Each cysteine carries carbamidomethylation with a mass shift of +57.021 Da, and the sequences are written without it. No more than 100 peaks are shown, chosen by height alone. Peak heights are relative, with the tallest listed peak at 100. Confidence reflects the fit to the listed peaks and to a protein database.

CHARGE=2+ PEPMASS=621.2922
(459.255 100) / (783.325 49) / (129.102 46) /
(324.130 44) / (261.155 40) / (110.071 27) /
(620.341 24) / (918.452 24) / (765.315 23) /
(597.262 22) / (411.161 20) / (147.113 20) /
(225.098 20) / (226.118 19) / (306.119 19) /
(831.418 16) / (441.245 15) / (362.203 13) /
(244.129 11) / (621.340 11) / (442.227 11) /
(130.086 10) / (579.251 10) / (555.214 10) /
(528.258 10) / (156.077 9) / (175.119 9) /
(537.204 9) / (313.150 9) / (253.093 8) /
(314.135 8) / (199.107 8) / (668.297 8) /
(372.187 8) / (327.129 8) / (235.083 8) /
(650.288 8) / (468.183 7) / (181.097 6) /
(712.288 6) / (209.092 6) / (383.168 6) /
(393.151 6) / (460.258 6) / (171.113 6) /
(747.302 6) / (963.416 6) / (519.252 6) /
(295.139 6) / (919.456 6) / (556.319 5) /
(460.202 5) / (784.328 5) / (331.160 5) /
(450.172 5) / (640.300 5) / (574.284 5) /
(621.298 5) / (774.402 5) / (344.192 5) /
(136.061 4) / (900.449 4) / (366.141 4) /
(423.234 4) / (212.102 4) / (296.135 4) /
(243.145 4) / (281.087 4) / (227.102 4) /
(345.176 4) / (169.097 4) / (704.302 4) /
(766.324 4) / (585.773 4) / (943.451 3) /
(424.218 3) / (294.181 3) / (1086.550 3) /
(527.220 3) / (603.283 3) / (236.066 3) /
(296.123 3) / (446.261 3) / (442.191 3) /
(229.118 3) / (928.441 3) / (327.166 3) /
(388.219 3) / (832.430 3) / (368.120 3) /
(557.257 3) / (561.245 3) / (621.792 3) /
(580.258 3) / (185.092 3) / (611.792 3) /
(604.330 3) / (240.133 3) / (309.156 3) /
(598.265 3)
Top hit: ADHSGSLDPTNK [firm]
PTMs: none; Error: +1.2 ppm; Bond coverage: 11 of 11; Protein match: G protein-regulated inducer of neurite outgrowth 3 (GPRIN3, Q6ZVF9); Protein positions: 521-532; Organism: Homo sapiens; Observed mass: 1240.570 Da; Order taken from the database: none
Fragment annotation: 459.26 -> y4, 783.33 -> b8, 129.10 -> y1-H2O, 324.13 -> b3, 261.16 -> y2, 110.07 -> imm(H), 918.45 -> y9, 765.32 -> b8-H2O, 411.16 -> b4, 147.11 -> y1, 225.10 -> internal HS, 306.12 -> b3-H2O, 831.42 -> y8, 441.25 -> y4-H2O, 362.20 -> y3, 244.13 -> y2-NH3, 442.23 -> y4-NH3, 130.09 -> y1-NH3, 555.21 -> b6, 528.26 -> y10++, 537.20 -> b6-H2O, 313.15 -> internal PTN, 253.09 -> internal DH, 314.14 -> internal DPT, 199.11 -> internal PT, 668.30 -> b7, 650.29 -> b7-H2O, 468.18 -> b5, 181.10 -> internal PT-H2O, 383.17 -> a4, 393.15 -> b4-H2O, 460.26 -> y4 13C, 171.11 -> internal PT-CO, 963.42 -> b10-H2O, 519.25 -> y10-H2O++, 295.14 -> internal PTN-H2O, 919.46 -> y9 13C, 784.33 -> b8 13C, 450.17 -> b5-H2O, 640.30 -> a7, 574.28 -> y5, 774.40 -> y7, 344.19 -> y3-H2O, 900.45 -> y9-H2O, 296.14 -> a3, 243.15 -> y2-H2O, 345.18 -> y3-NH3, 766.32 -> b8-H2O 13C, 585.77 -> y11++, 527.22 -> a6, 296.12 -> internal DPT-H2O, 229.12 -> internal LD, 557.26 -> y5-NH3

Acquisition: Sample origin: Homo sapiens. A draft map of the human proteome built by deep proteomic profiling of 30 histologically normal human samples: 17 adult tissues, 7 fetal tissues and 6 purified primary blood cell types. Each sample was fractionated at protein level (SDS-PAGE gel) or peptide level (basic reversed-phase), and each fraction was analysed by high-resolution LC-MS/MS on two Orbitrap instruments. Proteolytic enzyme: trypsin. Fragmentation used: HCD.